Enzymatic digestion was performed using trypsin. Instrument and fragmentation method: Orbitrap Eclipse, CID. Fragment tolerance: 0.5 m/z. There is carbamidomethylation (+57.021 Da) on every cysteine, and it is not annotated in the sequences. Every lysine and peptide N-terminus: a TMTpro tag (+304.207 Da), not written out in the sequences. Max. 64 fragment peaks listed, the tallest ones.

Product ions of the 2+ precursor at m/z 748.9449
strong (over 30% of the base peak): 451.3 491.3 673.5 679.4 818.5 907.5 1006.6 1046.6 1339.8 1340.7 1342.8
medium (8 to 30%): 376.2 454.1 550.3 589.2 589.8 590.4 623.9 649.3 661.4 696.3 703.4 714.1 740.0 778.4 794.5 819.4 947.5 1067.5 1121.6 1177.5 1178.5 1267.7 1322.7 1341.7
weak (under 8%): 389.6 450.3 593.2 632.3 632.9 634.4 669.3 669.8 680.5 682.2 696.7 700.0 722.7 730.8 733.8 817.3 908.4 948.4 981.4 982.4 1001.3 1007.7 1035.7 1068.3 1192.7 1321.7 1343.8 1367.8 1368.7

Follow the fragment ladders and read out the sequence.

The precursor is at m/z 748.9449, its charge is 2+, and its neutral mass is 1495.875 Da.

Reading from the C-terminal end, the y series starts at water plus a proton (19.018):
y1 451.3: +432.3 = K(+304.21)
y2 550.3: +99.0 = V
y3 679.4: +129.1 = E
y4 794.5: +115.1 = D
y5 907.5: +113.0 = L/I
y6 1006.6: +99.1 = V
y7 1121.6: +115.0 = D
Interval from the last y ion to the full peptide (MH+): 375.3 = A with the terminal +304.21

Beginning at a proton (1.007), read the b ions from the N-terminus:
b1 376.2: +375.2 = A with the terminal +304.21
b2 491.3: +115.1 = D
b3 590.4: +99.1 = V
b4 703.4: +113.0 = L/I
b5 818.5: +115.1 = D
b6 947.5: +129.0 = E
b7 1046.6: +99.1 = V
From the last b ion up to MH+ less water: 432.3 = K(+304.21)

Record: peptide ADVIDEVK, matched; mass 1495.874 Da, calculated. These steps cannot tell L from I.

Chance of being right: 0.99
Marked peaks: 818.5 is b5+, 679.4 is y3+, 491.3 is b2+, 1006.6 is y6+, 451.3 is y1+, 1046.6 is b7+, 907.5 is y5+, 947.5 is b6+, 740.0 is p-H2O++, 703.4 is b4+, 1121.6 is y7+, 794.5 is y4+, 590.4 is b3+, 550.3 is y2+, 819.4 is b5+ isotope, 376.2 is b1+, 454.1 is y5++, 661.4 is y3-H2O+, 908.4 is y5+ isotope, 680.5 is y3+ isotope, 948.4 is b6+ isotope, 1007.7 is y6+ isotope